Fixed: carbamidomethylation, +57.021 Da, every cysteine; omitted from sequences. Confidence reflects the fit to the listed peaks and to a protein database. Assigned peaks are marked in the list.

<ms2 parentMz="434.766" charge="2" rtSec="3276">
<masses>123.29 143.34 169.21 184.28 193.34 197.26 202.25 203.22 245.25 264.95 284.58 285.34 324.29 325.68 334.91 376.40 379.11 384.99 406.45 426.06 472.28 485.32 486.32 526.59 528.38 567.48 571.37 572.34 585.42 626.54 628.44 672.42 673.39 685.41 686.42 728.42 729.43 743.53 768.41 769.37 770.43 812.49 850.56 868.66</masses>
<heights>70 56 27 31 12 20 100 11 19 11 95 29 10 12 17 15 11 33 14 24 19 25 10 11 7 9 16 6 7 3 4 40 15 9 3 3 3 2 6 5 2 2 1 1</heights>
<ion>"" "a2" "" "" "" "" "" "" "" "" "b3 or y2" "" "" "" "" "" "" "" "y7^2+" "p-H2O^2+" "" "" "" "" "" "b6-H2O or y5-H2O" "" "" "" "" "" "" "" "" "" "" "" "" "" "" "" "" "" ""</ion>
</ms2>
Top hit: GLLVTTHK, probability 95%
PTMs: none
Bond coverage: 1 of 7
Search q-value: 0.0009
Protein: Uncharacterized protein (AN1_LOCUS24495, A0A654G7F1)
Position in protein: 2-9
Organism: Arabidopsis thaliana
Precursor neutral mass: 867.517 Da

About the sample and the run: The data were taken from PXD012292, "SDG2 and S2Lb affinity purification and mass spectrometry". Organism(s): Arabidopsis thaliana. Affinity purification-mass spectrometry was used to identify proteins interacting with the Arabidopsis histone H3K4 methyltransferase SDG2 and the COMPASS-like subunit S2Lb. Immunoprecipitates from myc-SDG2 and S2Lb-GFP expressing seedlings were compared with wild-type seedling controls across biological replicates. Experimental condition: material: seedlings; time: 10 days old. Enzyme used for proteolysis: trypsin. The spectra were recorded on Orbitrap Fusion. Fragments were measured at unit resolution, so match them within 0.5 m/z.